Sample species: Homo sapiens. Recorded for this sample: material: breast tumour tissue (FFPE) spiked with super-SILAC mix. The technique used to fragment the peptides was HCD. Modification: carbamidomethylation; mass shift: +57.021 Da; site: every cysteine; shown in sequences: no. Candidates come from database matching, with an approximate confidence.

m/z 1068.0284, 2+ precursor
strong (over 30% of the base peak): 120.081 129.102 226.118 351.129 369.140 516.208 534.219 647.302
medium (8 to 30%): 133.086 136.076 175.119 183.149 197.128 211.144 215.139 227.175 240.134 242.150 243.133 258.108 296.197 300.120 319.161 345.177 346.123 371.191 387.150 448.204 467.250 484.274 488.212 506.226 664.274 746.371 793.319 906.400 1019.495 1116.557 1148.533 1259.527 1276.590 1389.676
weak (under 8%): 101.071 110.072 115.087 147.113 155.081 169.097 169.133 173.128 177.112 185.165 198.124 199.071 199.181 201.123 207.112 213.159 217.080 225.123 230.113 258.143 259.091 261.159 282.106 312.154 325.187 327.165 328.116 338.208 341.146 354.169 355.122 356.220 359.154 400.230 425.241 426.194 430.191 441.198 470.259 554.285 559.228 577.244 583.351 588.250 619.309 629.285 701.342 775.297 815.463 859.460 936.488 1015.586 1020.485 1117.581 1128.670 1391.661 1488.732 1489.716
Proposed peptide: [Gln->pyro-Glu]-QSTSFLVLQEILESEEKGD (0.99)
Precursor mass error: +4.9 ppm | Explained intensity: 64% | Protein's organism: Homo sapiens | Residues the ladder does not order: Q1-S2, K17-D19
Explained peaks:
Imm-Q	101.071
Imm-F	120.081
int LV-28	185.165
b2	199.071
int IL-28	199.181
int LV	213.159
int EI-28	215.139
int ES	217.080
int EI-18	225.123
int IL	227.175
int QE-28	230.113
int EK-18	240.134
int LQ	242.150
int EI	243.133
int QE	258.108
int EK	258.143
int EE	259.091
int FL	261.159
b3-18	282.106
b3	300.120
y3	319.161
int ESE-18	328.116
int EIL-18	338.208
int ESE	346.123
int EIL	356.220
a4	359.154
b4-18	369.140
int LQE	371.191
b4	387.150
y4-18	430.191
y4	448.204
int VLQE	470.259
int LQEI	484.274
a5	506.226
b5-18	516.208
b5	534.219
y5-18	559.228
y5	577.244
a6	619.309
b6-18	629.285
b6	647.302
y6	664.274
b7	746.371
y7	793.319
b8	859.460
y8	906.400
y9	1019.495
b10	1116.557
y10	1148.533
y11	1276.590
y12	1389.676
y13	1488.732